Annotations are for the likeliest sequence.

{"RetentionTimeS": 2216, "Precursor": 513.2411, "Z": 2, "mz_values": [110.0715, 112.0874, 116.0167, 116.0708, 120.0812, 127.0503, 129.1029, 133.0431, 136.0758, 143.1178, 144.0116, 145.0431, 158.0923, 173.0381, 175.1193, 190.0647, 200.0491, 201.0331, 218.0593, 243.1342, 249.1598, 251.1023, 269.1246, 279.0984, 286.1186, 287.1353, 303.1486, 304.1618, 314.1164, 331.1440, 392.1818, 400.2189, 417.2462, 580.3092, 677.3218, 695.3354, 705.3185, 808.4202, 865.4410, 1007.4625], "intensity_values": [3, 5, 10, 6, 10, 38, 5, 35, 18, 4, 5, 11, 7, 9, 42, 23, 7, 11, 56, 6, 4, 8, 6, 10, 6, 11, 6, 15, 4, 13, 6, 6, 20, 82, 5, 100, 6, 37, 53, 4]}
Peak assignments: 112.0874 imm. R-NH3; 133.0431 a1; 136.0758 imm. Y; 158.0923 y1-NH3; 175.1193 y1; 190.0647 a2; 200.0491 b2-H2O; 218.0593 b2; 243.1342 int. LE; 251.1023 int. DY-CO; 279.0984 int. DY; 287.1353 y2-NH3; 303.1486 a3; 304.1618 y2; 331.1440 b3; 392.1818 int. IDY; 400.2189 y3-NH3; 417.2462 y3; 580.3092 y4; 677.3218 y5-H2O; 695.3354 y5; 808.4202 y6; 865.4410 y7
ID: C[Carbamidomethyl]GIDYLER
Reliability: 0.99
Mods: carbamidomethylation on C1 | Elemental formula: C43H68N12O15S | Calculated monoisotopic mass: 1024.4648 Da | Error: +2.8 ppm | Intensity explained: 80% | Bonds covered: 7 of 7 | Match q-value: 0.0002 | Order taken from the database: none

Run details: Protease for the digest: trypsin. The measurements were made on Q Exactive.